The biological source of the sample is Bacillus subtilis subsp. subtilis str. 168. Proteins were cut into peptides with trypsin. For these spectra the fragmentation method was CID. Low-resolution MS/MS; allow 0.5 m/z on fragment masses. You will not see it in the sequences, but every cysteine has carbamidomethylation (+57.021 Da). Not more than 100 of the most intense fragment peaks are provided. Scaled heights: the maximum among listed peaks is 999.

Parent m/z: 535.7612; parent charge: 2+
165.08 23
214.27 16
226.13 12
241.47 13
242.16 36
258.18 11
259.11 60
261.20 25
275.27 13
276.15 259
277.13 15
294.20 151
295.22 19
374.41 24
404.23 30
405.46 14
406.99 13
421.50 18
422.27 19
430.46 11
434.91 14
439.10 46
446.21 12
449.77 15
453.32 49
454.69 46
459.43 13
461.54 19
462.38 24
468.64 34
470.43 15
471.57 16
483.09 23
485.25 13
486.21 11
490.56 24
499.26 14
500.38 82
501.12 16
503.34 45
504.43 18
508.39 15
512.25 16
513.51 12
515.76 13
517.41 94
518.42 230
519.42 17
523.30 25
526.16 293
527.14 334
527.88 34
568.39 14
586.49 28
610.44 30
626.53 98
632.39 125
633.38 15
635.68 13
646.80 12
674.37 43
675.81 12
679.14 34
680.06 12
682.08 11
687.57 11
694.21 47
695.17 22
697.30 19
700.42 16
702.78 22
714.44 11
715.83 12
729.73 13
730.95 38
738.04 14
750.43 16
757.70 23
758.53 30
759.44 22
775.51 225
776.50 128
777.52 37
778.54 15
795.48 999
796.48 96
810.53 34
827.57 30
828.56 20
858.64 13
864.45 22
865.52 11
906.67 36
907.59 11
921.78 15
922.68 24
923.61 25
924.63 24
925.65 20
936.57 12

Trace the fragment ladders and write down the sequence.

Since the precursor at m/z 535.7612 has charge 2+, its neutral mass is 1069.508 Da.

y series, read from the C-terminus, beginning at water plus a proton (19.018):
y2 261.20: +242.18 = a mass that would fit E + L/I, or K/Q + N
y3 374.41: +113.21 = L/I
y4 503.34: +128.93 = E
y5 632.39: +129.05 = E
y6 795.48: +163.09 = Y
y7 923.61: +128.13 = K/Q
Beyond the last y ion, up to the whole peptide (MH+): 146.91 = F

b series (read from the N-terminus; start 1.007, a proton):
b2 276.15: +275.14 = a mass that would fit C(+57.02) + D, or F + K/Q, or K/Q + M(+15.99)
b3 439.10: +162.95 = Y
b? 810.53: +371.43 = unidentified residues
Interval from the last b ion to the full peptide (MH+ less H2O): 241.97 = a mass that would fit E + L/I, or K/Q + N

Sequence with mass gaps: F(K/Q)YEEL<242.18>. Read L as L or I.

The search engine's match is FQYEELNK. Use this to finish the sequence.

The gap of 242.18 is NK, calculated 242.138.
Whole peptide: calculated 1069.508 Da, measured 1069.508.

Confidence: almost certain
Peak labels: 259.11 (b2-NH3), 261.20 (y2), 276.15 (b2), 374.41 (y3), 439.10 (b3), 462.38 (y7(2+)), 503.34 (y4), 504.43 (y4+i), 527.14 (parent-H2O(2+)), 632.39 (y5), 633.38 (y5+i), 795.48 (y6), 796.48 (y6+i), 810.53 (b6), 923.61 (y7)